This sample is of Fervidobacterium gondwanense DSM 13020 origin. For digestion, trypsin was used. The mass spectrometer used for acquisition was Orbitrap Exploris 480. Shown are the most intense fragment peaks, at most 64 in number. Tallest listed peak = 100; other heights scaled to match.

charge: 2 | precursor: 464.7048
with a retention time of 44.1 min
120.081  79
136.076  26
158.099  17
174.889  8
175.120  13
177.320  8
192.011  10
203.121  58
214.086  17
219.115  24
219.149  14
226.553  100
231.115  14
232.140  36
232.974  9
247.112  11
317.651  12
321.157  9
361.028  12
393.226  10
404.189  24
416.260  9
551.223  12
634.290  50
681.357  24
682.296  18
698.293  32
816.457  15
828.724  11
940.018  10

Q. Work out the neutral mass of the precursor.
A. Mass (neutral) 927.395 Da, computed as (m/z − 1.00728) × 2.

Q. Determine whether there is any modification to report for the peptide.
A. Yes, the peptide has oxidation on M4.

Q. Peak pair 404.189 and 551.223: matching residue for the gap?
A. A gap of 147.034 fits methionine (M) with oxidation, residue mass 147.035.

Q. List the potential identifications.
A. MVFM(ox)GDGR - very strong

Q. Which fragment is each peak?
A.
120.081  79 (Imm-F)
136.076  26 (unknown)
158.099  17 (unknown)
174.889  8 (unknown)
175.120  13 (y1)
177.320  8 (unknown)
192.011  10 (unknown)
203.121  58 (a2)
214.086  17 (unknown)
219.115  24 (unknown)
219.149  14 (unknown)
226.553  100 (unknown)
231.115  14 (b2)
232.140  36 (y2)
232.974  9 (unknown)
247.112  11 (unknown)
317.651  12 (unknown)
321.157  9 (unknown)
361.028  12 (unknown)
393.226  10 (unknown)
404.189  24 (y4)
416.260  9 (unknown)
551.223  12 (y5)
634.290  50 (y6-CH4SO)
681.357  24 (unknown)
682.296  18 (unknown)
698.293  32 (y6)
816.457  15 (unknown)
828.724  11 (unknown)
940.018  10 (unknown)